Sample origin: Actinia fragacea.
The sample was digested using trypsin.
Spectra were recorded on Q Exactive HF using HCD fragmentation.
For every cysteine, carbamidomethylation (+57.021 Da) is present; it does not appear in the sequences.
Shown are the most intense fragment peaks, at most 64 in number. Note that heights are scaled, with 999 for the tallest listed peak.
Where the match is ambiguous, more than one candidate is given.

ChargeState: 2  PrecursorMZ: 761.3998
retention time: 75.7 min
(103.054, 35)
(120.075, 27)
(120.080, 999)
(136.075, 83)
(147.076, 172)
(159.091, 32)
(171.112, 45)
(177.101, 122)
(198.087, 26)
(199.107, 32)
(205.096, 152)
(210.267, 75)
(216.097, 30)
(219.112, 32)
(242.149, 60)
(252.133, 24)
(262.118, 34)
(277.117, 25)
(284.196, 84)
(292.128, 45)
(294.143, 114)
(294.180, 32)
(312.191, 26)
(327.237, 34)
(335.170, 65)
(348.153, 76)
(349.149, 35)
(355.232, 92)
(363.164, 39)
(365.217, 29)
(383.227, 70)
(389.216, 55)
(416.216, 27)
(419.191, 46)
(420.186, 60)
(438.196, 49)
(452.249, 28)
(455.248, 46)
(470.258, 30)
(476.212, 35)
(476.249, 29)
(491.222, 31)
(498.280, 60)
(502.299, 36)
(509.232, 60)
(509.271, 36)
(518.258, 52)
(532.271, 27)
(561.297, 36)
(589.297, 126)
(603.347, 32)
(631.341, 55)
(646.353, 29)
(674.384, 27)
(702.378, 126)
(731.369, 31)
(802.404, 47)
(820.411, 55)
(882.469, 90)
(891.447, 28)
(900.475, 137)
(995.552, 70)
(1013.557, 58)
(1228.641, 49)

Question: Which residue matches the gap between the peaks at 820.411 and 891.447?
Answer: That is a gap of 71.036, so it matches alanine (A) (residue mass 71.037).

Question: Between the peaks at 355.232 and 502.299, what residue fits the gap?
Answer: Gap of 147.067 observed, consistent with residue mass 147.068 for phenylalanine (F).

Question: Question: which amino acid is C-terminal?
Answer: Alanine (A).

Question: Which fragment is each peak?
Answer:
y2+ 147.08
y3+ 294.14
y5+ 438.20
y6+ 509.23
y9+ 820.41
y10+ 891.45
b2+ 171.11
b3+ 284.20
b4+ 355.23
b5+ 502.30
b6+ 631.34
b7+ 702.38
b9+ 900.48
b10+ 1013.56
b13+ 1228.64
y5-H2O+ 420.19
y6-H2O+ 491.22
y9-H2O+ 802.40
b9-H2O+ 882.47
b10-H2O+ 995.55
a4+ 327.24
a6+ 603.35
a7+ 674.38
internal-GF-CO 177.10
internal-ASG-H2O 198.09
internal-PT 199.11
internal-GF 205.10
internal-ASG 216.10
internal-AF 219.11
internal-GIA 242.15
internal-GFG 262.12
internal-FE 277.12
internal-SGF 292.13
internal-PTI-H2O 294.18
internal-PTI 312.19
internal-AFE 348.15
internal-SGFG 349.15
internal-ASGF 363.16
internal-APTI 383.23
internal-GIAF 389.22
internal-AFEA 419.19
internal-PTIAS 470.26
F immonium 120.08

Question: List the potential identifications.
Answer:
#1 IGIAFEAPTIASGFGA (prob. 99%)

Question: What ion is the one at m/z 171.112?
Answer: mz=171.112; ion=b2+; description=the first 2 residues (IG), charge 1+

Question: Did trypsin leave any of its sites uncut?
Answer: No missed sites.